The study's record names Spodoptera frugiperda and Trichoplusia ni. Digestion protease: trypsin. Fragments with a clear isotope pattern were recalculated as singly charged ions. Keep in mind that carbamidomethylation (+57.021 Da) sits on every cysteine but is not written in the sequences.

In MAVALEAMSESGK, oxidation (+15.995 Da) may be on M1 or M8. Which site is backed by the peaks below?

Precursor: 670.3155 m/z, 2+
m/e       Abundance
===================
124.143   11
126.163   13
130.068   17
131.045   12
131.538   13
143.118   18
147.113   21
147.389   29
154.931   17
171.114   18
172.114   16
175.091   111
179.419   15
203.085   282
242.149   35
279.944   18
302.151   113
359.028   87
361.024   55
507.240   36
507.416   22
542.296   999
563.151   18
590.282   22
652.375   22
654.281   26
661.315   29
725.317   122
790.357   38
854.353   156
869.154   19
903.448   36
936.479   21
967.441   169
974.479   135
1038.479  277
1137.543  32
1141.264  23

It is on M8, making the peptide MAVALEAM[+15.9949]SESGK. M8 fits b2 at 203.085, y9 at 967.441 and y10 at 1038.479; the alternative, M1, fails to.

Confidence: 99%
Annotation:
ion	m/z
y1 +K	147.113
y5	507.240
y6 +M[+15.9949]	654.281
y7 +A	725.317
y8 +E	854.353
y9 +L	967.441
y10 +A	1038.479
y11 +V	1137.543
b2 +MA	203.085
b3 +V	302.151
y6-CH4SO	590.282
y8-CH4SO	790.357
y9-CH4SO	903.448
y10-CH4SO	974.479
a2	175.091
p-H2O^2	661.315
internal-AV-CO	143.118
internal-AV	171.114
internal-AVA	242.149